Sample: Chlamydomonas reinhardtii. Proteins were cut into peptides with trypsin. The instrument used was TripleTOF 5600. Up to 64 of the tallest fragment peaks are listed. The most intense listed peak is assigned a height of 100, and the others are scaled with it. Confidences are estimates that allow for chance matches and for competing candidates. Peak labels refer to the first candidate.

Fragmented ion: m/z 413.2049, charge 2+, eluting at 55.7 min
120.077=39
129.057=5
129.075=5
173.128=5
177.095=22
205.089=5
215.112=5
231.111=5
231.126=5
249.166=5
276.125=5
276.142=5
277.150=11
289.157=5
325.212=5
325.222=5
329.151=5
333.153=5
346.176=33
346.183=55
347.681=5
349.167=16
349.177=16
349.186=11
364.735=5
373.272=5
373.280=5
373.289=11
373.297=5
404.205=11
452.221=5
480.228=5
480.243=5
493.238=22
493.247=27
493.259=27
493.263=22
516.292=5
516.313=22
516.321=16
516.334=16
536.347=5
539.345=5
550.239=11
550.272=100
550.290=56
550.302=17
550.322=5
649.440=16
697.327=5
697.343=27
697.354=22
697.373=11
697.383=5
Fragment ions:
289.157 y3+
346.183 y4+
493.247 y5+
550.272 y6+
697.343 y7+
349.177 y7++
333.153 b4+
480.228 b5+
215.112 y2-NH3+
329.151 y4-NH3+
404.205 precursor-H2O++
Proposed peptide: GAFGFGGGR, 99%
Modified residues: none
Formula: C37H52N12O10
Calculated monoisotopic mass: 824.3929 Da
Precursor error: +2.8 ppm
Matched intensity: 33%
Organism: Chlamydomonas reinhardtii
Residues the ladder does not order: G1-A2, G7-R9